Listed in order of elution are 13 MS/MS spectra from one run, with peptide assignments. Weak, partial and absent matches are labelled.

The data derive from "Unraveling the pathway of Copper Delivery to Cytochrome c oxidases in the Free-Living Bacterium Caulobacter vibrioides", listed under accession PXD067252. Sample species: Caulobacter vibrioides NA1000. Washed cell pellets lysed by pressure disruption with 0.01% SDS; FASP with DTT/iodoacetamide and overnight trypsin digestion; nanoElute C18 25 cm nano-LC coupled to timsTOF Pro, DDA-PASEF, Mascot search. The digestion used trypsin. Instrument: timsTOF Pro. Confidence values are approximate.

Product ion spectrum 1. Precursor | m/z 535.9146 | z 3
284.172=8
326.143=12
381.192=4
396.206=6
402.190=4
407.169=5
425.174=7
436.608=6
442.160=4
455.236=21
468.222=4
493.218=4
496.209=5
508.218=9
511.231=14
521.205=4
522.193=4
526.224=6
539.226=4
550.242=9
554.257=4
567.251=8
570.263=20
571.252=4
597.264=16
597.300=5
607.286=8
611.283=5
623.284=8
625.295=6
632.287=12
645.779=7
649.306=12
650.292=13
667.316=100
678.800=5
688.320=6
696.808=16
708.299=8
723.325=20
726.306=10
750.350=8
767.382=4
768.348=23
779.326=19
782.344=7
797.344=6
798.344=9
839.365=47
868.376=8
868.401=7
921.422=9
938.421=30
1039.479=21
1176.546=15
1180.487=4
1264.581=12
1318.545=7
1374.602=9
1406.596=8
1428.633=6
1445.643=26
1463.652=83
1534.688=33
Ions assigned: 597.26 y10-H2O++, 767.38 b8, 839.37 y6
Possible peptides: {"HSLGDVTGAYWDER": 0.60}

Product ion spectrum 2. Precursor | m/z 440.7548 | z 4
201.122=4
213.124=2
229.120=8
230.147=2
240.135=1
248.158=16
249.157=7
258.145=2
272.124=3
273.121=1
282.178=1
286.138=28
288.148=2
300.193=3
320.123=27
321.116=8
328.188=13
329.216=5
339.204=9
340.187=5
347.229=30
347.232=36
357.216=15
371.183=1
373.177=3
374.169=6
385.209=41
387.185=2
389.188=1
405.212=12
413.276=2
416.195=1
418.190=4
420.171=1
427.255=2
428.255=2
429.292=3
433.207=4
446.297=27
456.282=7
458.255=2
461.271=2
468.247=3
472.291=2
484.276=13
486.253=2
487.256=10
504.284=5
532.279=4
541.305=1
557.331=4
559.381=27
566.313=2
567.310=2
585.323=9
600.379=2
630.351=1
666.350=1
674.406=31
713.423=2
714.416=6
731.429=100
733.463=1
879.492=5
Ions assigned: 230.15 y2-H2O, 248.16 y2, 300.19 internal-VVT, 329.22 y3-H2O, 347.23 y3, 374.17 b3-H2O, 387.19 internal-PTTS, 413.28 internal-LVVT, 446.30 y4, 487.26 b4-H2O, 559.38 y5
Possible peptides: {"YDILPTTSGGVPLVVTK": 0.90}
Precursor error: +7.6 ppm
Bond coverage: 4 of 16
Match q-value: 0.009
Protein: Conserved hypothetical membrane protein (CCNA_02921, A0A0H3CBS8)
Organism: Caulobacter vibrioides

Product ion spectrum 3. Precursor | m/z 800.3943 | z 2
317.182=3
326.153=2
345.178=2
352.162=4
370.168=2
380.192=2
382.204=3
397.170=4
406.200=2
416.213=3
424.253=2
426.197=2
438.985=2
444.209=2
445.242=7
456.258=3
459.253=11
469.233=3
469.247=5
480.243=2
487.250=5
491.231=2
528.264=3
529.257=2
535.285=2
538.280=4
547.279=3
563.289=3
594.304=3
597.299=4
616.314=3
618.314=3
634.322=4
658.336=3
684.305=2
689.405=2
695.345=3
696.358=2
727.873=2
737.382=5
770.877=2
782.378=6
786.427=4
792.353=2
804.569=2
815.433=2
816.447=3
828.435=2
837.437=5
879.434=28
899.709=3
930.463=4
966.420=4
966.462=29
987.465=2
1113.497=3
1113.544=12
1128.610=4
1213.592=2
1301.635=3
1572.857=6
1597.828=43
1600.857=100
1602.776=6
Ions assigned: 345.18 internal-ASSV, 370.17 b5-H2O, 444.21 internal-PSTGT, 459.25 a6, 469.25 b6-H2O, 487.25 b6, 594.30 y5, 616.31 b7-H2O, 634.32 b7, 695.35 y6, 782.38 y7, 879.43 y8, 966.46 y9, 1113.54 y10
Possible peptides: {"AAASSVFSPSTGTFNR": 0.90}
Precursor error: +3.2 ppm
Bond coverage: 6 of 15
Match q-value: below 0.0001
Protein: Exonuclease-endonuclease-phosphatase (EEP1) protein (CCNA_00905, A0A0H3C6L5)
Organism: Caulobacter vibrioides

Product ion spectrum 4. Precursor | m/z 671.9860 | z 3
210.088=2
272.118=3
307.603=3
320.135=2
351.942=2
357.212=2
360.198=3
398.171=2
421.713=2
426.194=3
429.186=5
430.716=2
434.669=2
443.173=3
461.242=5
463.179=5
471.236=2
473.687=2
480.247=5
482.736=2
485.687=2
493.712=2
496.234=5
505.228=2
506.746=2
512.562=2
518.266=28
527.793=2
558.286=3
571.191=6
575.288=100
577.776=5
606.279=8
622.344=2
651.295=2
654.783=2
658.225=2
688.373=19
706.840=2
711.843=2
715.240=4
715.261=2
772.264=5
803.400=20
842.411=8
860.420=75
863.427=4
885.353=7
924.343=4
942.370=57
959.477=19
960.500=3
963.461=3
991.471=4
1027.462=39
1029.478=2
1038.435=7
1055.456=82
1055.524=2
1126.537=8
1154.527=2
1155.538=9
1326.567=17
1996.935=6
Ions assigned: 360.20 y3, 421.71 y9-H2O++, 430.72 y9++, 434.67 b9-NH3++, 443.17 b9++, 461.24 y4, 463.18 b10-NH3++, 471.24 y10-H2O++, 480.25 y10++, 518.27 y5, 527.79 y11-H2O++, 571.19 b5, 575.29 y6, 577.78 b12++, 606.28 b13++, 654.78 b14-H2O++, 658.23 b6, 688.37 y7, 715.24 b7, 772.26 b8, 803.40 y8, 842.41 y9-H2O, 860.42 y9, 885.35 b9, 942.37 b10, 959.48 y10, 1027.46 a11, 1038.44 b11-NH3, 1055.46 b11, 1154.53 b12, 1326.57 b14
Possible peptides: {"M(+15.99)DGNHSGGLGLVGDIGGTNAR": 0.99}
Precursor error: +1.4 ppm
Bond coverage: 14 of 20
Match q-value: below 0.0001
Protein: Glucokinase (glk, B8GXA8)
Organism: Caulobacter vibrioides

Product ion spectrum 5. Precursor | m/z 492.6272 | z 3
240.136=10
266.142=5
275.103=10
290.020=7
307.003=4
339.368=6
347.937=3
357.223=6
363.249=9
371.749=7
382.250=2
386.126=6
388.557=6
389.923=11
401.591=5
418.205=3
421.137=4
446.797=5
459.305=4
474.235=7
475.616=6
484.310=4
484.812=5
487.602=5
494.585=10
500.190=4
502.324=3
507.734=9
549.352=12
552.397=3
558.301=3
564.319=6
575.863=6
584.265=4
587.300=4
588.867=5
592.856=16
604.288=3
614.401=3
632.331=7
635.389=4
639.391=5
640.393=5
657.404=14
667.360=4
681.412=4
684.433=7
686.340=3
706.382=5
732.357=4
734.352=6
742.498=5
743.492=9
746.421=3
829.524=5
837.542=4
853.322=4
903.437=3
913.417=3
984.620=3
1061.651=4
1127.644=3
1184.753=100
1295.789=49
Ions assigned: 275.10 b2-NH3, 371.75 y6++, 474.24 b4-H2O, 484.31 y8-NH3++, 549.35 y9++, 564.32 b10-H2O++, 587.30 b5-H2O, 614.40 y5, 734.35 b6, 742.50 y6, 984.62 y8, 1127.64 b10-H2O, 1184.75 y10, 1295.79 y11-NH3
Possible peptides: {"YQSLIEKLGLRR": 0.90}
Precursor error: -1.5 ppm
Bond coverage: 5 of 11
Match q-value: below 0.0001
Protein: Small ribosomal subunit protein uS15 (rpsO, B8GWZ1)
Organism: Caulobacter vibrioides

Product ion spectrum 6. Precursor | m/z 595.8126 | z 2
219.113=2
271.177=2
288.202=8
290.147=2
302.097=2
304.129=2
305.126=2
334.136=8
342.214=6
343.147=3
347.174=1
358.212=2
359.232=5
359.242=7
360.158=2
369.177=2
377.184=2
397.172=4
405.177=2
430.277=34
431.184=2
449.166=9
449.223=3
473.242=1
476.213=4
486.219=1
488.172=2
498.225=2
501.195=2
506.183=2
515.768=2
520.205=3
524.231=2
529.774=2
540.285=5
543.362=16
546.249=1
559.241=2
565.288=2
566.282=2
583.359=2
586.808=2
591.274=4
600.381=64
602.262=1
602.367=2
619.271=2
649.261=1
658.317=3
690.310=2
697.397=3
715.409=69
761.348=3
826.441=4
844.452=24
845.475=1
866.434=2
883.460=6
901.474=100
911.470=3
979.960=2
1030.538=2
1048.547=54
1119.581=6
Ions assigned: 219.11 internal-AF, 271.18 y2-NH3, 288.20 y2, 290.15 b3, 302.10 internal-GED, 342.21 y3-NH3, 347.17 b4, 358.21 y7++, 359.24 y3, 405.18 internal-AFGE, 430.28 y4, 449.17 internal-FGED, 476.21 b5, 515.77 y10-H2O++, 543.36 y5, 583.36 y6-NH3, 586.81 prec-H2O++, 600.38 y6, 697.40 y7-H2O, 715.41 y7, 761.35 b8, 826.44 y8-H2O, 844.45 y8, 883.46 y9-H2O, 901.47 y9, 1030.54 y10-H2O, 1048.55 y10, 1119.58 y11
Possible peptides: {"AAFGEDGLAALR": 0.99}
Precursor error: +1.3 ppm
Bond coverage: 10 of 11
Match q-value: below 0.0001
Protein: Uncharacterized protein (CCNA_02436, A0A0H3CC34)
Organism: Caulobacter vibrioides

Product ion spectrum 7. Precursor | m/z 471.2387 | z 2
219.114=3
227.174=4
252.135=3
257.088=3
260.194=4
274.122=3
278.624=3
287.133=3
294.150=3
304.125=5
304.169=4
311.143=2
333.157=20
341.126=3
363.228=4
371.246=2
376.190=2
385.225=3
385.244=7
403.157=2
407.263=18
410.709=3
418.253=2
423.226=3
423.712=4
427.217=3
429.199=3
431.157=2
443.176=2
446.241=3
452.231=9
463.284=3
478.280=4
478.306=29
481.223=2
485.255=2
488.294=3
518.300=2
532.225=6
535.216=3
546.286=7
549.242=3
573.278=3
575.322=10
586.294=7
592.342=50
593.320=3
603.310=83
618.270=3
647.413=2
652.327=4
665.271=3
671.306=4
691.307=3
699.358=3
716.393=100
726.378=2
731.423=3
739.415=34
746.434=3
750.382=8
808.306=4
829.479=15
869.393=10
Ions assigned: 260.19 y2, 333.16 internal-FNA, 407.26 y3, 446.24 internal-NAFL, 478.31 y4, 535.22 b5, 575.32 y5-NH3, 592.34 y5, 739.42 y6
Possible peptides: {"DSFNAFLK": 0.99}
Precursor error: -2.7 ppm
Bond coverage: 5 of 7
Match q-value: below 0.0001
Protein: Protein CicA (cicA, B8GX15)
Organism: Caulobacter vibrioides
Likely interfering peptide: LLLGELER/2 at m/z 471.78, with 227.17 b2, 546.29 y4, 603.31 y5, 716.39 y6, 829.48 y7

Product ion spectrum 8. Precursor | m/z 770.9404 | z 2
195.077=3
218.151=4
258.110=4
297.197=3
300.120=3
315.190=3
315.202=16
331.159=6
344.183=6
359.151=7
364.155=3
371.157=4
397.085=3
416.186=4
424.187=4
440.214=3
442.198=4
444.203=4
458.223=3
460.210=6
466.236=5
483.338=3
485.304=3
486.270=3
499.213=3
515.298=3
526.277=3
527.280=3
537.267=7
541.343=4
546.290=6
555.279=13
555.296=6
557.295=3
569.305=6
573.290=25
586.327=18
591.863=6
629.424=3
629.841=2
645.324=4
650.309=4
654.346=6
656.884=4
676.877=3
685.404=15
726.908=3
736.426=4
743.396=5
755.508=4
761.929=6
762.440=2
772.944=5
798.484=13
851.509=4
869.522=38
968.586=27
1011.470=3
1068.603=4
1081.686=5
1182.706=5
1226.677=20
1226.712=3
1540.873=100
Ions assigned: 218.15 y2, 315.20 y3, 331.16 a4, 344.18 internal-ETL, 359.15 b4, 442.20 b5-H2O, 460.21 b5, 541.34 y10++, 555.28 b6-H2O, 569.31 y5-NH3, 573.29 b6, 586.33 y5, 591.86 y11++, 654.35 b7-H2O, 685.40 y6, 726.91 y14-NH3++, 743.40 b8, 761.93 prec-H2O++, 798.48 y7, 851.51 y8-H2O, 869.52 y8, 968.59 y9, 1081.69 y10, 1182.71 y11, 1226.68 b12, 1540.87 prec
Possible peptides: {"ASAETLVALVRDPAK": 0.99}
Precursor error: +2.7 ppm
Bond coverage: 9 of 14
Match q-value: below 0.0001
Protein: Triphenylmethane reductase (TMR)-like protein (CCNA_03480, A0A0H3CDD8)
Organism: Caulobacter vibrioides

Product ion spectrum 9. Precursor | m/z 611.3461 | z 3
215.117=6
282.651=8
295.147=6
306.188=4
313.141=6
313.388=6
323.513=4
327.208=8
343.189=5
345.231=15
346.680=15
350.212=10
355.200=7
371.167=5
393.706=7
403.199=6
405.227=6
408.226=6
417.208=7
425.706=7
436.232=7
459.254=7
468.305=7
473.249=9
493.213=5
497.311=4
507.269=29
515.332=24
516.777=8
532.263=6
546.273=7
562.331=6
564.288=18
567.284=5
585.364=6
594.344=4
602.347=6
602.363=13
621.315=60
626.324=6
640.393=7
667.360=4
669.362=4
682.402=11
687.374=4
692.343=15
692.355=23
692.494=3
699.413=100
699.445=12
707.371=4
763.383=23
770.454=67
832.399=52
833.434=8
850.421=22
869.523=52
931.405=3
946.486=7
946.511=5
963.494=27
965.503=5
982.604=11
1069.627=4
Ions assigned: 215.12 y2-NH3, 282.65 b7++, 345.23 y3, 346.68 b9++, 350.21 y7++, 355.20 internal-VAPS, 425.71 b11++, 436.23 b5, 473.25 b12-H2O++, 507.27 b6, 515.33 y5, 546.27 b7-H2O, 562.33 y12-NH3++, 564.29 b7, 602.36 y6, 621.32 b8, 692.34 b9, 699.41 y7, 763.38 b10, 770.45 y8, 832.40 b11-H2O, 850.42 b11, 869.52 y9, 963.49 b12, 982.60 y10, 1069.63 y11
Possible peptides: {"HLAGGAGGAASLVAPSGLLGR": 0.99}
Precursor error: +5.5 ppm
Bond coverage: 13 of 20
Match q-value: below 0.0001
Protein: Glycosyltransferase involved in cell wall biogenesis (CCNA_01392, A0A0H3C6E9)
Organism: Caulobacter vibrioides

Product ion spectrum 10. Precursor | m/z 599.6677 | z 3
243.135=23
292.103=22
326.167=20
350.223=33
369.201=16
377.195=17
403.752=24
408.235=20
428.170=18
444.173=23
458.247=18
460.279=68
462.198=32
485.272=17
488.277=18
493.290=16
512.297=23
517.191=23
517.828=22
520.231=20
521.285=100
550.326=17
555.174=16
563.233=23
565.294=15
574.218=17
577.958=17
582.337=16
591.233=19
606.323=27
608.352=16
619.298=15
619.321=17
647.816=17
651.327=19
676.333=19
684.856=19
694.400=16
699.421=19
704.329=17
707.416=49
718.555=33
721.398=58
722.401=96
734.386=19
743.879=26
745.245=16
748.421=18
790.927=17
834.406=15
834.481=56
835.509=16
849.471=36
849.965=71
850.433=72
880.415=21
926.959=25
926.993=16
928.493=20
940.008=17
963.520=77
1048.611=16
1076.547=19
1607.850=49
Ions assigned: 460.28 y4, 462.20 internal-ENFA, 550.33 b5, 721.40 b7, 834.48 b8, 849.47 y15++, 850.43 y7, 963.52 y8
Possible peptides: {"VTLVHNGIIENFAELK": 0.90}
Precursor error: -1.1 ppm
Bond coverage: 6 of 15
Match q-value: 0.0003
Protein: Glutamine--fructose-6-phosphate aminotransferase [isomerizing] (glmS, Q9ABV2)
Organism: Caulobacter vibrioides

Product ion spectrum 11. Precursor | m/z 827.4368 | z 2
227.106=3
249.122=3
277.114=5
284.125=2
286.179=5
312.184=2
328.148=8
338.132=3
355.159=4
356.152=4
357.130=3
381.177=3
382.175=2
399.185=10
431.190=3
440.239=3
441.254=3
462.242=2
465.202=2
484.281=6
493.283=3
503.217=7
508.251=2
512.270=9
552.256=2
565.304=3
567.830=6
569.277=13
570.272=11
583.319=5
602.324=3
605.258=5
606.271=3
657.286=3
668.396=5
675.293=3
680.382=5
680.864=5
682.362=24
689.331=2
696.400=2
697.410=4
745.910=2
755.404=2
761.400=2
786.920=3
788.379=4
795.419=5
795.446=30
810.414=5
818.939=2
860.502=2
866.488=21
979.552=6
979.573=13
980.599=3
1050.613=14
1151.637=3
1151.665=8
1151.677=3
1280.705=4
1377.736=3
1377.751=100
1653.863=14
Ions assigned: 249.12 a2, 277.11 b2, 286.18 internal-TAL, 312.18 y2, 440.24 y3, 484.28 internal-LIEQ, 503.22 b4, 508.25 internal-IEQH, 512.27 internal-PETAL, 552.26 y4-NH3, 569.28 y4, 657.29 b6-H2O, 675.29 b6, 680.38 y12-H2O++, 680.86 y12-NH3++, 682.36 y5, 788.38 b7, 795.45 y6, 866.49 y7, 979.57 y8, 1050.61 y9, 1151.67 y10, 1280.71 y11, 1377.75 y12, 1653.86 prec
Possible peptides: {"FEPETALALIEQHR": 0.99}
Precursor error: +4.1 ppm
Bond coverage: 11 of 13
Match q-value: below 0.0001
Protein: Long-chain-fatty-acid--CoA ligase (CCNA_00993, A0A0H3C678)
Organism: Caulobacter vibrioides

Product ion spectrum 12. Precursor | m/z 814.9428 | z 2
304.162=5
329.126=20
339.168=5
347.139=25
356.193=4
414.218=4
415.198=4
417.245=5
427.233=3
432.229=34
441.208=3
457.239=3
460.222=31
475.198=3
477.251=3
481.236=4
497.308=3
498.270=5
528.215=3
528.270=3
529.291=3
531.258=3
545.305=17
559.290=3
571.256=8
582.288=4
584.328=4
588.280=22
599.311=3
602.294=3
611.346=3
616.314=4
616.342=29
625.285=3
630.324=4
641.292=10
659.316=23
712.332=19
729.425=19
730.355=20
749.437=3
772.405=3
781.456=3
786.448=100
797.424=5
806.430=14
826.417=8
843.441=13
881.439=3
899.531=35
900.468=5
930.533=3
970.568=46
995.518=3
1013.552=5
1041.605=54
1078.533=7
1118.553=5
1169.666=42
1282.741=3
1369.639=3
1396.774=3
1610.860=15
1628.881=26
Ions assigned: 304.16 y2, 329.13 b3-H2O, 347.14 b3, 356.19 internal-NIQ, 417.25 y3, 427.23 internal-NIQA, 432.23 a4, 457.24 internal-TNIQ, 460.22 b4, 545.31 y4, 571.26 b5-NH3, 588.28 b5, 599.31 y5-NH3, 616.34 y5, 659.32 b6, 729.43 y6, 730.36 b7, 786.45 y7, 806.43 prec-NH3++, 826.42 b8-NH3, 843.44 b8, 899.53 y8, 900.47 b9, 970.57 y9, 1013.55 b10, 1041.61 y10, 1169.67 y11, 1282.74 y12, 1628.88 prec
Possible peptides: {"MTNIQAAIGLAQLER": 0.99}
Precursor error: -0.3 ppm
Bond coverage: 11 of 14
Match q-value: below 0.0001
Protein: GDP-perosamine synthase (per, Q9A9H3)
Organism: Caulobacter vibrioides

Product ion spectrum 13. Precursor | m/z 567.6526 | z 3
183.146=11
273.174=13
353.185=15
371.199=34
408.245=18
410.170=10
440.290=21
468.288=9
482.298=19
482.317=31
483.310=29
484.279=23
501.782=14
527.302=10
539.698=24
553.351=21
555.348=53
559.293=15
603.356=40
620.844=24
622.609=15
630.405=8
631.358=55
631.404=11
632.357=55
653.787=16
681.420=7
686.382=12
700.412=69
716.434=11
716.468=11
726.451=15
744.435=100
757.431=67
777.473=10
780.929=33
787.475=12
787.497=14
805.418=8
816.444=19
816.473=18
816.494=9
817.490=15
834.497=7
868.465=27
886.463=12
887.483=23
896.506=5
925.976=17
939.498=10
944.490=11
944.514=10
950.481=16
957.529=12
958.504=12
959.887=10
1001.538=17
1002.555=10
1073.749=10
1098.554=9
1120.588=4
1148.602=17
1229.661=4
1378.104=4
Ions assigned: 371.20 b3, 408.25 b7++, 482.32 y4, 484.28 b4, 553.35 y5, 603.36 a5, 631.36 b5, 700.41 y6, 744.44 b6, 757.43 y7, 868.47 y8-H2O, 886.46 y8, 939.50 y9-H2O, 944.51 b8, 957.53 y9, 1001.54 b9, 1148.60 b10
Possible peptides: {"RVDLFIAEGFAPLPR": 0.99}
Precursor error: -2.9 ppm
Bond coverage: 9 of 14
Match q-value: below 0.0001
Protein: Undecaprenyl-phosphomannose:protein mannosyltransferase (CCNA_00209, A0A0H3C413)
Organism: Caulobacter vibrioides